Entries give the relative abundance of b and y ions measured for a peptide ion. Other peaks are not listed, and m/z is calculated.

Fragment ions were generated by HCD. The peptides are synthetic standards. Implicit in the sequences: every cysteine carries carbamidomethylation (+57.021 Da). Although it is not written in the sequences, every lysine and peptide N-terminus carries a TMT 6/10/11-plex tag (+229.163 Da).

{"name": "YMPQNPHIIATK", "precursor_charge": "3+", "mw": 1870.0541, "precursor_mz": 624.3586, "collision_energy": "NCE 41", "mass": [376.276, 393.234, 456.297, 477.323, 524.274, 548.361, 549.274, 621.327, 661.445, 748.400, 749.385, 774.529, 863.428, 911.588, 960.481, 1008.640], "int": [33, 44, 1, 36, 100, 49, 4, 5, 59, 2, 37, 23, 61, 3, 3, 2], "ion": ["y1", "b1", "y6^2+", "y2", "b2", "y3", "b7^2+", "b3", "y4", "b11^2+", "b4", "y5", "b5", "y6", "b6", "y7"]}

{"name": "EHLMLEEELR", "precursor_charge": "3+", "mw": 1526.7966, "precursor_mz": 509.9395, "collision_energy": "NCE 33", "mass": [175.119, 248.639, 288.203, 305.182, 359.213, 370.702, 394.711, 417.246, 427.244, 491.765, 496.272, 546.288, 556.286, 609.356, 675.331, 740.396, 788.415, 853.480, 919.455, 1032.539], "int": [9, 20, 18, 53, 10, 21, 1, 7, 7, 6, 100, 20, 3, 34, 38, 11, 44, 1, 20, 2], "ion": ["y1", "b2^2+", "y2", "b3^2+", "b1", "b4^2+", "y6^2+", "y3", "b5^2+", "b6^2+", "b2", "y4", "b7^2+", "b3", "y5", "b4", "y6", "b5", "y7", "y8"]}

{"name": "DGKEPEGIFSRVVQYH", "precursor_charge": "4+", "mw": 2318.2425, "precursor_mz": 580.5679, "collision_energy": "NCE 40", "mass": [156.077, 319.140, 345.197, 380.242, 402.219, 444.763, 493.290, 557.811, 558.979, 586.322, 592.002, 625.024, 642.864, 667.711, 716.398, 722.065, 759.914, 887.499, 937.033, 1001.062, 1035.537, 1205.643], "int": [100, 10, 15, 6, 1, 24, 2, 13, 14, 26, 6, 8, 11, 16, 6, 2, 3, 3, 1, 2, 2, 1], "ion": ["y1", "y2", "b1", "b3^2+", "b2", "b4^2+", "b5^2+", "b6^2+", "b11^3+", "b7^2+", "b12^3+", "b13^3+", "b8^2+", "b14^3+", "b9^2+", "b15^3+", "b10^2+", "b12^2+", "b13^2+", "b14^2+", "y8", "y10"]}

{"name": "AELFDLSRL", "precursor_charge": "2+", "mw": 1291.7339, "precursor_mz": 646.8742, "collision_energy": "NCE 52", "mass": [132.102, 288.203, 301.207, 375.235, 430.250, 488.319, 543.334, 690.402, 750.414, 805.429], "int": [4, 6, 45, 74, 100, 19, 42, 8, 4, 28], "ion": ["y1", "y2", "b1", "y3", "b2", "y4", "b3", "b4", "y6", "b5"]}

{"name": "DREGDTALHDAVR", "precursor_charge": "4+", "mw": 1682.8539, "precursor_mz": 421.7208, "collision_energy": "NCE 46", "mass": [175.119, 251.153, 274.187, 299.159, 315.674, 344.185, 345.224, 401.698, 452.222, 460.251, 487.741, 544.283, 597.310, 670.326, 687.362, 710.394, 802.389, 903.437, 974.474], "int": [38, 8, 4, 7, 3, 4, 29, 100, 16, 31, 7, 2, 8, 7, 1, 1, 12, 5, 2], "ion": ["y1", "b2^2+", "y2", "y5^2+", "b3^2+", "b4^2+", "y3", "b5^2+", "b6^2+", "y4", "b7^2+", "b8^2+", "y5", "b10^2+", "b4", "y6", "b5", "b6", "b7"]}

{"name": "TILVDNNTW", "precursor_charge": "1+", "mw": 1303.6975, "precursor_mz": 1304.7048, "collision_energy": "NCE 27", "mass": [331.218, 444.302, 557.386, 656.454, 748.326, 771.481, 861.410, 885.524, 974.494, 999.567, 1100.615], "int": [11, 31, 59, 77, 3, 100, 4, 30, 5, 51, 64], "ion": ["b1", "b2", "b3", "b4", "y6", "b5", "y7", "b6", "y8", "b7", "b8"]}

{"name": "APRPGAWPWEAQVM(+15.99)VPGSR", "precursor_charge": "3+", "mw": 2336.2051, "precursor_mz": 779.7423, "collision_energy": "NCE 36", "mass": [175.119, 277.684, 301.207, 390.240, 416.225, 483.280, 515.294, 531.806, 554.361, 624.846, 662.329, 689.367, 724.885, 761.397, 779.473, 788.915, 838.449, 889.456, 911.967, 960.493, 961.501, 965.552, 1019.010, 1082.054, 1372.668, 1377.727, 1448.764], "int": [12, 2, 7, 2, 11, 6, 5, 7, 1, 6, 3, 22, 10, 4, 100, 22, 10, 2, 5, 5, 3, 7, 2, 2, 2, 2, 2], "ion": ["y1", "b3^2+", "b1", "b6^2+", "y4", "b7^2+", "y5", "b8^2+", "b3", "b9^2+", "y6", "b10^2+", "b11^2+", "y7", "b6", "b12^2+", "b13^2+", "y8", "b14^2+", "y9", "b15^2+", "b7", "y18^2+", "b18^2+", "y12", "b10", "b11"]}

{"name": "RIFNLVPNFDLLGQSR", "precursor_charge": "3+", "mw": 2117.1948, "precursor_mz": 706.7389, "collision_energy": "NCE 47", "mass": [175.119, 193.639, 250.181, 262.151, 323.716, 337.203, 380.737, 386.271, 390.210, 437.279, 447.231, 486.813, 499.355, 525.272, 560.315, 592.361, 646.424, 673.399, 760.467, 788.426, 873.551, 935.495, 972.619, 1049.537, 1146.590, 1445.810], "int": [40, 23, 6, 13, 13, 2, 98, 33, 6, 17, 32, 4, 7, 2, 24, 1, 17, 61, 100, 13, 19, 8, 4, 10, 15, 1], "ion": ["y1", "b1^2+", "b2^2+", "y2", "b3^2+", "y6^2+", "b4^2+", "b1", "y3", "b5^2+", "y4", "b6^2+", "b2", "y9^2+", "y5", "b8^2+", "b3", "y6", "b4", "y7", "b5", "y8", "b6", "y9", "y10", "b10"]}

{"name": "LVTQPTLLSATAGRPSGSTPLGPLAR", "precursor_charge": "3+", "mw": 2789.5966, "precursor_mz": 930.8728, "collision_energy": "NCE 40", "mass": [175.119, 246.156, 343.254, 442.323, 456.293, 513.314, 543.370, 626.398, 654.873, 671.429, 683.383, 718.902, 723.451, 769.426, 804.944, 819.991, 824.499, 848.460, 869.529, 905.003, 911.531, 940.544, 961.545, 968.552, 982.613, 1012.068, 1034.584, 1055.584, 1060.595, 1095.698, 1124.624, 1152.637, 1168.163, 1175.148, 1224.682, 1308.738], "int": [60, 5, 100, 59, 7, 15, 40, 2, 3, 64, 4, 4, 25, 2, 6, 3, 5, 7, 21, 5, 5, 3, 6, 10, 11, 4, 6, 7, 28, 5, 6, 50, 5, 13, 14, 5], "ion": ["y1", "y2", "b1", "b2", "y4", "y5", "b3", "y6", "y13^2+", "b4", "y14^2+", "y15^2+", "y7", "y16^2+", "y17^2+", "b14^2+", "y8", "y18^2+", "b6", "y19^2+", "y9", "b17^2+", "y20^2+", "y10", "b7", "y21^2+", "b19^2+", "y11", "y22^2+", "b8", "y23^2+", "y12", "b22^2+", "y24^2+", "y25^2+", "y13"]}